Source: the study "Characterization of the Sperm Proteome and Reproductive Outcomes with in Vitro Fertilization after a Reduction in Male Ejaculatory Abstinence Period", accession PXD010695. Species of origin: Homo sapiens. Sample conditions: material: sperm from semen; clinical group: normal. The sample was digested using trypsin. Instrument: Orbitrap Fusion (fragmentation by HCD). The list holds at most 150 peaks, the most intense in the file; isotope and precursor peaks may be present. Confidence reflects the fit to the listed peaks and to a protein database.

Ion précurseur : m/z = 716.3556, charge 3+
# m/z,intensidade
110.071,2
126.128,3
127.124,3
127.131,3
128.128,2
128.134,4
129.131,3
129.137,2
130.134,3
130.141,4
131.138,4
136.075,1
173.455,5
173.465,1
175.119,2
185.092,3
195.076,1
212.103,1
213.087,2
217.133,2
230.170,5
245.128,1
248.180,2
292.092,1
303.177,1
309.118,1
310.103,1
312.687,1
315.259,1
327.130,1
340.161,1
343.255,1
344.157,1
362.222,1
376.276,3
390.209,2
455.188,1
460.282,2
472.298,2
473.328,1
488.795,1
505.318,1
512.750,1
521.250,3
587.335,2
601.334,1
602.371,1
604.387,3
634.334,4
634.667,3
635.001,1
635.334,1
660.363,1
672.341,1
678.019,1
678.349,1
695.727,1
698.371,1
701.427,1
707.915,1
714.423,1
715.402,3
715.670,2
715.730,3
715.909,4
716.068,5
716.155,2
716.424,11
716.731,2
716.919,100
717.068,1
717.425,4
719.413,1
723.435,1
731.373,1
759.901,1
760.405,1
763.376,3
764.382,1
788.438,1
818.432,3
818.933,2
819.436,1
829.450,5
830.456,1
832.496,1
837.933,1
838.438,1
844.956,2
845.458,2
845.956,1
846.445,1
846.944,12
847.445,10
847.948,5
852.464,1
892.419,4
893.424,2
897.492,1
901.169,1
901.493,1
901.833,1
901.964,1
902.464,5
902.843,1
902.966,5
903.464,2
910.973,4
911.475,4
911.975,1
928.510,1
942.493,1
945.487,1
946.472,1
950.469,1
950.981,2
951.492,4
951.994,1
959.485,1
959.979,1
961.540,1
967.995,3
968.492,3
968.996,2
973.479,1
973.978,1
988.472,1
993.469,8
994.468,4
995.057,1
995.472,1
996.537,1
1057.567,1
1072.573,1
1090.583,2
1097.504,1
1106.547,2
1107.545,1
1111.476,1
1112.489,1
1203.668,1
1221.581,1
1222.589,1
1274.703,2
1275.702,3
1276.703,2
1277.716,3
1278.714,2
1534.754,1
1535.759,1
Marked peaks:
175.119 y1 +R
303.177 y3 +GA
390.209 y4 +S
521.250 y5 +M
634.334 y6 +I
763.376 y7 +E
892.419 y8 +E
993.469 y9 +T
1106.547 y10 +I
1221.581 y11 +D
818.432 y13++ +GK(+229.16)
846.944 y14++ +G
910.973 y15++ +Q
967.995 y16++ +N
678.019 y17+++ +P
213.087 b2 +DP
327.130 b3 +N
455.188 b4 +Q
837.933 y14-H2O++
901.964 y15-H2O++
902.464 y15-NH3++
959.485 y16-NH3++
195.076 b2-H2O
309.118 b3-H2O
310.103 b3-NH3
512.750 b8-NH3++
185.092 a2
212.103 PN internal
340.161 PNQ internal
587.335 GGK(+229.16)D internal
230.170 intact tag
126.128 reporter ion
127.124 reporter ion
127.131 reporter ion
128.128 reporter ion
128.134 reporter ion
129.131 reporter ion
129.137 reporter ion
130.134 reporter ion
130.141 reporter ion
131.138 reporter ion
635.334 y6 M+1
678.349 y17+++ M+1
764.382 y7 M+1
818.933 y13++ M+1
819.436 y13++ M+2
838.438 y14-H2O++ M+1
847.445 y14++ M+1
847.948 y14++ M+2
893.424 y8 M+1
902.966 y15-NH3++ M+1
903.464 y15-NH3++ M+2
911.475 y15++ M+1
911.975 y15++ M+2
959.979 y16-NH3++ M+1
968.492 y16++ M+1
968.996 y16++ M+2
994.468 y9 M+1
995.472 y9 M+2
1107.545 y10 M+1
1222.589 y11 M+1
Best candidate: DPNQGGK(+229.16)DITEEIMSGAR (99%)
Molecular formula: C85[13C]4H148N25[15N]O33S | Calculated monoisotopic mass: 2146.0527 Da | Bonds covered: 15 of 17 | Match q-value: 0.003 | Protein's organism: Homo sapiens | Neutral mass: 2146.045 Da | Residues the ladder does not order: G6-K7, G16-A17